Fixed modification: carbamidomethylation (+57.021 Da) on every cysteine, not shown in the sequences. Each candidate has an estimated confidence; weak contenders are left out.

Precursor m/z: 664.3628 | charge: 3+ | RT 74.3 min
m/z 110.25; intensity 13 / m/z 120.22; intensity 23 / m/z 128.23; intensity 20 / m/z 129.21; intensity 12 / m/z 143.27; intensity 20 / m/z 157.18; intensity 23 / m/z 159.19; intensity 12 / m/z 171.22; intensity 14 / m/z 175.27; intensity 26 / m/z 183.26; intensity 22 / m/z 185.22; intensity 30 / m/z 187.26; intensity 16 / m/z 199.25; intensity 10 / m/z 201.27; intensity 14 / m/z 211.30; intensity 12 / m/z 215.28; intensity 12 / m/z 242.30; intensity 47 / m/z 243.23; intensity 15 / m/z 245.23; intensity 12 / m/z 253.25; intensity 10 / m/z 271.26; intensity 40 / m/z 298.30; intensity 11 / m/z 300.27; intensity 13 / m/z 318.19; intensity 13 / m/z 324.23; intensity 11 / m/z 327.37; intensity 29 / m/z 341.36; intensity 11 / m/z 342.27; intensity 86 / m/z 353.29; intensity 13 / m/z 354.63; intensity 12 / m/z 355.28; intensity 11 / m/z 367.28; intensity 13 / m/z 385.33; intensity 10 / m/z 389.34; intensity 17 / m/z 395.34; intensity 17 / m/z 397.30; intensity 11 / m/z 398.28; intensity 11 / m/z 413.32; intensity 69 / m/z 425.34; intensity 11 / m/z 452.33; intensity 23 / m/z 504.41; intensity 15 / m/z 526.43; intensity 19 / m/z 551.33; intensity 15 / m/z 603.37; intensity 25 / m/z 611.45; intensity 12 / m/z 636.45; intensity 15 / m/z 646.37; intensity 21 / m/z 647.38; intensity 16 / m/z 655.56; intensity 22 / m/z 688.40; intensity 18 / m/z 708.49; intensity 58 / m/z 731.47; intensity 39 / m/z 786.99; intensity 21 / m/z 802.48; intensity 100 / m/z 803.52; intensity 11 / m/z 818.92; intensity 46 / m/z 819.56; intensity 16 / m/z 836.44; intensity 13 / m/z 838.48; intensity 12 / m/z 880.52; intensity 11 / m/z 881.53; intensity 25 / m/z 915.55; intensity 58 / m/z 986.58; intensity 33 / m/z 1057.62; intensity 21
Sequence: ALGIPTVM[Oxidation]GADIQPSVLHR 99%
Mods: oxidation on M8
Theoretical neutral mass: 1990.0670 Da
Precursor mass error: -0.2 ppm
Residues the ladder does not order: A1-L2, T6-I12, S15-V16, L17-H18
Assignments:
m/z 110.25; intensity 13; id immonium H / m/z 120.22; intensity 23; id ? / m/z 128.23; intensity 20; id ? / m/z 129.21; intensity 12; id ? / m/z 143.27; intensity 20; id ? / m/z 157.18; intensity 23; id a(2) or y(1)-H2O / m/z 159.19; intensity 12; id ? / m/z 171.22; intensity 14; id ? / m/z 175.27; intensity 26; id y(1) / m/z 183.26; intensity 22; id ? / m/z 185.22; intensity 30; id b(2) / m/z 187.26; intensity 16; id ? / m/z 199.25; intensity 10; id ? / m/z 201.27; intensity 14; id ? / m/z 211.30; intensity 12; id ? / m/z 215.28; intensity 12; id ? / m/z 242.30; intensity 47; id b(3) / m/z 243.23; intensity 15; id ? / m/z 245.23; intensity 12; id ? / m/z 253.25; intensity 10; id ? / m/z 271.26; intensity 40; id ? / m/z 298.30; intensity 11; id ? / m/z 300.27; intensity 13; id ? / m/z 318.19; intensity 13; id ? / m/z 324.23; intensity 11; id ? / m/z 327.37; intensity 29; id ? / m/z 341.36; intensity 11; id ? / m/z 342.27; intensity 86; id ? / m/z 353.29; intensity 13; id ? / m/z 354.63; intensity 12; id ? / m/z 355.28; intensity 11; id b(4) / m/z 367.28; intensity 13; id ? / m/z 385.33; intensity 10; id ? / m/z 389.34; intensity 17; id ? / m/z 395.34; intensity 17; id ? / m/z 397.30; intensity 11; id ? / m/z 398.28; intensity 11; id ? / m/z 413.32; intensity 69; id ? / m/z 425.34; intensity 11; id y(3) / m/z 452.33; intensity 23; id b(5) / m/z 504.41; intensity 15; id ? / m/z 526.43; intensity 19; id ? / m/z 551.33; intensity 15; id ? / m/z 603.37; intensity 25; id ? / m/z 611.45; intensity 12; id y(5) / m/z 636.45; intensity 15; id ? / m/z 646.37; intensity 21; id ? / m/z 647.38; intensity 16; id ? / m/z 655.56; intensity 22; id ? / m/z 688.40; intensity 18; id ? / m/z 708.49; intensity 58; id y(6) / m/z 731.47; intensity 39; id ? / m/z 786.99; intensity 21; id ? / m/z 802.48; intensity 100; id ? / m/z 803.52; intensity 11; id ? / m/z 818.92; intensity 46; id y(15)++ / m/z 819.56; intensity 16; id ? / m/z 836.44; intensity 13; id y(7) / m/z 838.48; intensity 12; id b(9)-H2O / m/z 880.52; intensity 11; id ? / m/z 881.53; intensity 25; id ? / m/z 915.55; intensity 58; id ? / m/z 986.58; intensity 33; id ? / m/z 1057.62; intensity 21; id ?

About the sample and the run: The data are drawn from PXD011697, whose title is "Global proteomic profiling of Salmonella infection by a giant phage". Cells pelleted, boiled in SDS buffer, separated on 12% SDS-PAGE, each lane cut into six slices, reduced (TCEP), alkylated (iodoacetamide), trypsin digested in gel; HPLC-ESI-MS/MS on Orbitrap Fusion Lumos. Experimental condition: organism: Salmonella enterica serovar Typhimurium; material: cells; medium: M9CA medium with glucose. enzyme=trypsin. The data come from Orbitrap Fusion Lumos. Expect fragment mass errors of up to 0.5 m/z.